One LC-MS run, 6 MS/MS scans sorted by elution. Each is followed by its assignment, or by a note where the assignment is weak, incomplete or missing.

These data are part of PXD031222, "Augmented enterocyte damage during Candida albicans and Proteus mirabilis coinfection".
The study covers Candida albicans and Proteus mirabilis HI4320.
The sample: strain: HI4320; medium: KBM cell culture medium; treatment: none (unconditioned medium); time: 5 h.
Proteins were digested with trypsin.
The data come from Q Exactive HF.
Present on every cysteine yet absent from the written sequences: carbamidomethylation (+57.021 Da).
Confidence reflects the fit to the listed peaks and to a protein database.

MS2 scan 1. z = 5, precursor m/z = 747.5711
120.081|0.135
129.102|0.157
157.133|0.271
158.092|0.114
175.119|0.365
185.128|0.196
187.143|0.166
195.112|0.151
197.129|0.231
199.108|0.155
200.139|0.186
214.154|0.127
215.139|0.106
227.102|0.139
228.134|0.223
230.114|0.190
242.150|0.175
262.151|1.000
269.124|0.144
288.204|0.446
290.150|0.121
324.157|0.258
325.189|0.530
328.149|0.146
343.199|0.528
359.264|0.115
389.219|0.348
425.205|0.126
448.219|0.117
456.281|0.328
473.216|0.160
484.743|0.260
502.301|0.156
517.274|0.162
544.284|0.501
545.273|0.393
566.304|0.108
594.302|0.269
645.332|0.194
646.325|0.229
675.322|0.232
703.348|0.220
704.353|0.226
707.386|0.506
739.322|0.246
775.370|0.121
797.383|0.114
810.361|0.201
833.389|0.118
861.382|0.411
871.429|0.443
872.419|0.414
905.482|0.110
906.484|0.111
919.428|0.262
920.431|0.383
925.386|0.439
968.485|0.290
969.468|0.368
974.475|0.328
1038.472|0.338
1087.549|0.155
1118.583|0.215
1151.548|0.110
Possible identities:
* LAQSGHLPTVNLNASTGVSNSHNHGSALPPETPAN[+0.9840]SR, 30%
Fragment ions: [(175.119, "y1+"), (262.151, "y2+"), (448.219, "y4+"), (545.273, "y5+"), (646.325, "y6+"), (775.370, "y7+"), (872.419, "y8+"), (969.468, "y9+"), (185.128, "b2+"), (594.302, "b6+"), (707.386, "b7+"), (905.482, "b9+"), (1118.583, "b11+"), (158.092, "y1-NH3+"), (157.133, "a2+"), (566.304, "a6+"), (324.157, "internal PPE"), (328.149, "internal PET"), (425.205, "internal PPET"), (906.484, "b9+ iso1")]

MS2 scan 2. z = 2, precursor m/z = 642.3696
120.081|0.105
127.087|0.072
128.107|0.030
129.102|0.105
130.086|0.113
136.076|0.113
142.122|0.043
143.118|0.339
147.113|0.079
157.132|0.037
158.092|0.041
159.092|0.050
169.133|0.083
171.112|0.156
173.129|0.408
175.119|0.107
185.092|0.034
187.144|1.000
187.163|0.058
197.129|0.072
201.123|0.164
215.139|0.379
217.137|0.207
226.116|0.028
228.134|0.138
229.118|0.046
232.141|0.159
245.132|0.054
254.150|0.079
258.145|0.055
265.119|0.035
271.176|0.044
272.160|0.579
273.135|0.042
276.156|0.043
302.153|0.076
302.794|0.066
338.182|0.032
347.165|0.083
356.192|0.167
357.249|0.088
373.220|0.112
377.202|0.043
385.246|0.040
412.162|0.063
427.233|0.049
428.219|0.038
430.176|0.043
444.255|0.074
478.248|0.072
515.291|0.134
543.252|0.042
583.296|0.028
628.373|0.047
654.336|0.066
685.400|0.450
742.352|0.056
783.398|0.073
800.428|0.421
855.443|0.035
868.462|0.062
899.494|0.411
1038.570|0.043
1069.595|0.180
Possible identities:
* TIGIVN[+0.9840]GIAAPTR, 99%
Elemental formula: C56H98N16O18
Theoretical neutral mass: 1282.7245 Da
Precursor mass error: +0.1 ppm
Intensity explained: 61%
Bonds covered: 10 of 12
Protein match: Amidohydrolase/metallopeptidase (PMI0287, B4EUM2)
Location: 210-222
Protein's organism: Proteus mirabilis
Fragment ions: [(175.119, "y1+"), (373.220, "y3+"), (444.255, "y4+"), (515.291, "y5+"), (628.373, "y6+"), (685.400, "y7+"), (800.428, "y8+"), (899.494, "y9+"), (1069.595, "y11+"), (215.139, "b2+"), (272.160, "b3+"), (385.246, "b4+"), (158.092, "y1-NH3+"), (356.192, "y3-NH3+"), (427.233, "y4-NH3+"), (783.398, "y8-NH3+"), (197.129, "b2-H2O+"), (254.150, "b3-H2O+"), (187.144, "a2+"), (357.249, "a4+"), (143.118, "internal IG-CO"), (171.112, "internal IG")]

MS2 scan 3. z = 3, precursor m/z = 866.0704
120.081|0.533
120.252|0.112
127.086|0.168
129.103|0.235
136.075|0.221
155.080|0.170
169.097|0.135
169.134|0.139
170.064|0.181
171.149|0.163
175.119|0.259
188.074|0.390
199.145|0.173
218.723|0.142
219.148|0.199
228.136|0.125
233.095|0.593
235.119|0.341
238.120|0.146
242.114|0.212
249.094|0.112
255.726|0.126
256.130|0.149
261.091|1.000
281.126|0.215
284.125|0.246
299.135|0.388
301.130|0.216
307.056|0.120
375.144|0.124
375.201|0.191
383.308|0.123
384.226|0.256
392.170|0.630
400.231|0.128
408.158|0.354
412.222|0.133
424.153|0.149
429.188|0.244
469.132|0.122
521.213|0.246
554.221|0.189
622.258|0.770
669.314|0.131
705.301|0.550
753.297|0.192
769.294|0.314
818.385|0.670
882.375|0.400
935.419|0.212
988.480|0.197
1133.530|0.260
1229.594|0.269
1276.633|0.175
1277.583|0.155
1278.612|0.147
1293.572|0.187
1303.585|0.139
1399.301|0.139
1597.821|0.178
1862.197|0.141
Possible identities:
* MEFVQYHPTGLPGSGILM[+15.9949]TEGCR, 99%
Elemental formula: C112H174N30O35S3
Theoretical neutral mass: 2595.1920 Da
Precursor mass error: -1.0 ppm
Intensity explained: 67%
Bonds covered: 11 of 22
Protein match: Fumarate reductase flavoprotein subunit (frdA, B4EWY7)
Location: 227-249
Protein's organism: Proteus mirabilis
Fragment ions: [(175.119, "y1+"), (392.170, "y3+"), (521.213, "y4+"), (622.258, "y5+"), (769.294, "y6+"), (882.375, "y7+"), (1293.572, "y12+"), (261.091, "b2+"), (408.158, "b3+"), (935.419, "b7+"), (1133.530, "b9+"), (375.144, "y3-NH3+"), (188.074, "y3-NH3++"), (705.301, "y6-CH4SO+"), (818.385, "y7-CH4SO+"), (1229.594, "y12-CH4SO+"), (233.095, "a2+"), (127.086, "internal PG-CO"), (155.080, "internal PG"), (228.136, "internal VQ"), (235.119, "internal HP"), (238.120, "internal PTG-H2O"), (242.114, "internal PGS"), (256.130, "internal PTG"), (299.135, "internal PGSG"), (301.130, "internal YH"), (375.201, "internal FVQ"), (429.188, "internal QYH"), (120.081, "imm. F"), (136.075, "imm. Y")]

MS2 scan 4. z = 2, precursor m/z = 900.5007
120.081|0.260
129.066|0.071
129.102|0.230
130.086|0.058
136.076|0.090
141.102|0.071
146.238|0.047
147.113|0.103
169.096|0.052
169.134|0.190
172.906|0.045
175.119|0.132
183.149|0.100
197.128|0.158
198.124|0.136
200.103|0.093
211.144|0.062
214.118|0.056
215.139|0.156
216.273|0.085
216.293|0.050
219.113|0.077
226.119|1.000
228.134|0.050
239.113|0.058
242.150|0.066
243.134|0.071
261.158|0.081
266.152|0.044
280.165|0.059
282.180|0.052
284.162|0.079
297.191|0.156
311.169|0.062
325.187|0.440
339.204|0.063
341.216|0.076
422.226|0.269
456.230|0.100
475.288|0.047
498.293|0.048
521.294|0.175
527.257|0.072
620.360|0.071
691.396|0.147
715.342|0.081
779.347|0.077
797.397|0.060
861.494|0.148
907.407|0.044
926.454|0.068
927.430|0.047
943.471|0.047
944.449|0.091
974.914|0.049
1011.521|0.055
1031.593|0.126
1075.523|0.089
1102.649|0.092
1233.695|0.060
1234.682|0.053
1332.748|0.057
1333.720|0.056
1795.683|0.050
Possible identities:
* ELPQVMAGLGIAVVSTSK, 99%
Elemental formula: C79H138N20O25S
Theoretical neutral mass: 1798.9863 Da
Precursor mass error: +0.3 ppm
Intensity explained: 37%
Bonds covered: 11 of 17
Protein match: Small ribosomal subunit protein uS8 (rpsH, B4F1J8)
Location: 91-108
Protein's organism: Proteus mirabilis
Fragment ions: [(147.113, "y1+"), (422.226, "y4+"), (521.294, "y5+"), (620.360, "y6+"), (691.396, "y7+"), (861.494, "y9+"), (1031.593, "y11+"), (1102.649, "y12+"), (1233.695, "y13+"), (1332.748, "y14+"), (243.134, "b2+"), (129.102, "y1-H2O+"), (130.086, "y1-NH3+"), (215.139, "a2+"), (228.134, "internal GLG"), (242.150, "internal AGL"), (325.187, "internal PQV"), (339.204, "internal LPQ"), (341.216, "internal GLGI"), (456.230, "internal PQVM")]

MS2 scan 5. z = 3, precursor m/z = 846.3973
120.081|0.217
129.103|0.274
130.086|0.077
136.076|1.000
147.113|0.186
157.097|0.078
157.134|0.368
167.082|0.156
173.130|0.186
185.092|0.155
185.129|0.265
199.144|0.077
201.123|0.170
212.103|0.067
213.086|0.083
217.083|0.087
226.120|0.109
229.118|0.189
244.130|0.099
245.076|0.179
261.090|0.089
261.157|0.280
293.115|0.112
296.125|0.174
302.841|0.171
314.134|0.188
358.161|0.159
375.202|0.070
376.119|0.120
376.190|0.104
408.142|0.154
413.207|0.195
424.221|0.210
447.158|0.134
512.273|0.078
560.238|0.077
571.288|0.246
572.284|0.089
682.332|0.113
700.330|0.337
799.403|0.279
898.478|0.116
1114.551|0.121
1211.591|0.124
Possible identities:
* ALIDEM[+15.9949]ASAYEDPSEVVEFYNK with an M+1 precursor, 90%
Elemental formula: C112H166N24O41S
Theoretical neutral mass: 2535.1363 Da
Intensity explained: 86%
Bonds covered: 10 of 21
Protein match: Trigger factor (tig, B4EU52)
Location: 369-390
Protein's organism: Proteus mirabilis
Fragment ions: [(147.113, "y1+"), (261.157, "y2+"), (424.221, "y3+"), (571.288, "y4+"), (700.330, "y5+"), (799.403, "y6+"), (898.478, "y7+"), (1114.551, "y9+"), (1211.591, "y10+"), (185.129, "b2+"), (129.103, "y1-H2O+"), (130.086, "y1-NH3+"), (244.130, "y2-NH3+"), (682.332, "y5-H2O+"), (157.134, "a2+"), (157.097, "internal PS-CO"), (167.082, "internal PS-H2O"), (185.092, "internal PS"), (199.144, "internal VV"), (201.123, "internal ID-CO"), (213.086, "internal DP"), (217.083, "internal SE"), (229.118, "internal ID"), (245.076, "internal DE"), (293.115, "internal YE"), (296.125, "internal PSE-H2O"), (314.134, "internal PSE"), (358.161, "internal IDE"), (376.190, "internal VEF"), (408.142, "internal YED"), (413.207, "internal PSEV"), (512.273, "internal PSEVV"), (120.081, "imm. F"), (136.076, "imm. Y")]

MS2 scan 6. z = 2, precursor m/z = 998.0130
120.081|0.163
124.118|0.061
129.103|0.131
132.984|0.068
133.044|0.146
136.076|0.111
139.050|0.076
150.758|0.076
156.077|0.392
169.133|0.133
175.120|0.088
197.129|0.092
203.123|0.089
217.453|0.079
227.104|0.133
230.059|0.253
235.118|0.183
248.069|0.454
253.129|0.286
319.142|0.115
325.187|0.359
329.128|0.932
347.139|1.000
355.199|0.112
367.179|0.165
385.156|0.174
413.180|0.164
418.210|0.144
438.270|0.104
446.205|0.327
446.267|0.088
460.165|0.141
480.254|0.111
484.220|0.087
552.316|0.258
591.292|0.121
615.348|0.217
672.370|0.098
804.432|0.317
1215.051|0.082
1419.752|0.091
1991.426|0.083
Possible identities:
* CSVVMPSLGLFPVQINPH, 90%
Elemental formula: C90H143N23O24S2
Theoretical neutral mass: 1994.0118 Da
Precursor mass error: -0.2 ppm
Intensity explained: 74%
Bonds covered: 7 of 17
Protein match: Dipeptidase E (pepE, B4EWD8)
Location: 141-158
Protein's organism: Proteus mirabilis
Fragment ions: [(156.077, "y1+"), (253.129, "y2+"), (480.254, "y4+"), (804.432, "y7+"), (248.069, "b2+"), (347.139, "b3+"), (446.205, "b4+"), (235.118, "y2-H2O+"), (591.292, "y5-NH3+"), (230.059, "b2-H2O+"), (329.128, "b3-H2O+"), (133.044, "a1+"), (319.142, "a3+"), (418.210, "a4+"), (169.133, "internal PV-CO"), (197.129, "internal PV"), (325.187, "internal PVQ"), (438.270, "internal PVQI"), (552.316, "internal PVQIN"), (615.348, "internal PSLGLF"), (120.081, "imm. F")]